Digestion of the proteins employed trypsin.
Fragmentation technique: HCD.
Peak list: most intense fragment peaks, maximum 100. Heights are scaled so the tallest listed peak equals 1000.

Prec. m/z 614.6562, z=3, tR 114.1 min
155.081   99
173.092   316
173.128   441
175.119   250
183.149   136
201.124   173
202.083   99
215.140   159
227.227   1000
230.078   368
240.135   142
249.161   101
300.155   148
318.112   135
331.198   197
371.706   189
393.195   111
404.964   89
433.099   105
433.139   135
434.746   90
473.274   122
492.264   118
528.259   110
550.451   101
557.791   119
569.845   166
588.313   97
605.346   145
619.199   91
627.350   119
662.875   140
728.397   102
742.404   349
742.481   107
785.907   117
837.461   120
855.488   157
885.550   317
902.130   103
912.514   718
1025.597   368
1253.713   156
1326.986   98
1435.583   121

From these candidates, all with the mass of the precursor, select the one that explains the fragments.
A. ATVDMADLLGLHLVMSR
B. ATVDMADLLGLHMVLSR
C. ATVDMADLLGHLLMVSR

ATVDMADLLGLHLVMSR, candidate A.

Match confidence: fairly high
Fragment ions: 175.119 is y(1), 393.195 is y(3), 492.264 is y(4), 605.346 is y(5), 742.404 is y(6), 371.706 is y(6)(2+), 855.488 is y(7), 912.514 is y(8), 1025.597 is y(9), 569.845 is y(10)(2+), 1253.713 is y(11), 627.350 is y(11)(2+), 662.875 is y(12)(2+), 728.397 is y(13)(2+), 785.907 is y(14)(2+), 173.092 is b(2), 588.313 is y(5)-NH3, 155.081 is b(2)-H2O, 173.128 is internal TV-CO, 201.124 is internal TV, 300.155 is internal ADL, 318.112 is internal DMA, 433.139 is internal DMAD